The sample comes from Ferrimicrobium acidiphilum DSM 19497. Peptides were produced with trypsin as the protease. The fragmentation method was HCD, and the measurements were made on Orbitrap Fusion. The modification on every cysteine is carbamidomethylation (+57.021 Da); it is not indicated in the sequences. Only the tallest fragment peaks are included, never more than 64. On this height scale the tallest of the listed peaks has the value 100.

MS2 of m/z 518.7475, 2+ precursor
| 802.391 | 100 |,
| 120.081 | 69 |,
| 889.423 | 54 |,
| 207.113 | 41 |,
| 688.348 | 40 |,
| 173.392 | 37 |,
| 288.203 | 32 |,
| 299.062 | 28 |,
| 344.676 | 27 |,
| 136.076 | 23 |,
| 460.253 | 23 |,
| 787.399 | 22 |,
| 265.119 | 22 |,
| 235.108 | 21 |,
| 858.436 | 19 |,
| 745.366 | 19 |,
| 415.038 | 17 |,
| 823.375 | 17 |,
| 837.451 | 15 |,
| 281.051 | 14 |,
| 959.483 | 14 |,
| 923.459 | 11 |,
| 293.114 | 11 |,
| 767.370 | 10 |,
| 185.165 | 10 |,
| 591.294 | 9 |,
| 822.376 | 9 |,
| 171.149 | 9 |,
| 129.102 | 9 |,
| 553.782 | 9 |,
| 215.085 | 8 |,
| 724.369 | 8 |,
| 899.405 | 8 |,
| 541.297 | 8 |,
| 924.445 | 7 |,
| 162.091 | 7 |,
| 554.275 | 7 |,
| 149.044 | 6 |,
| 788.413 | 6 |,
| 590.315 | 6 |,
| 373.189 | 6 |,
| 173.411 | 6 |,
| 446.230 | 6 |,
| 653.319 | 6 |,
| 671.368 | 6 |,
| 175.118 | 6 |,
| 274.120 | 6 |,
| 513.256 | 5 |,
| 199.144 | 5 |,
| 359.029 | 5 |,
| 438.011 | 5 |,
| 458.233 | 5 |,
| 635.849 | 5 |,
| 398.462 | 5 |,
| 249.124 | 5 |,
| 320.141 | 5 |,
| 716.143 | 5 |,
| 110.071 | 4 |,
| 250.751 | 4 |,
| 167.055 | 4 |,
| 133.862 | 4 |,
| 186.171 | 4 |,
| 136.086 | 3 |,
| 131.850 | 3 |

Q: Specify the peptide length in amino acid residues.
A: The peptide has 10 residues.

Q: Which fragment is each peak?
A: y8 (802.391), imm F (120.081), y9 (889.423), a2 (207.113), y6 (688.348), y2 (288.203), y6 2+ (344.676), y4 (460.253), b2 (235.108), y7 (745.366), y5 (591.294), y7 2+ (373.189), y1 (175.118), b3-H2O (274.120)

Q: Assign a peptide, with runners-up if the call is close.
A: FSGGPMGDLR [high, 99%]

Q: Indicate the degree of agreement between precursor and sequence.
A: With a calculated m/z of 518.7477, the error comes to -0.3 ppm.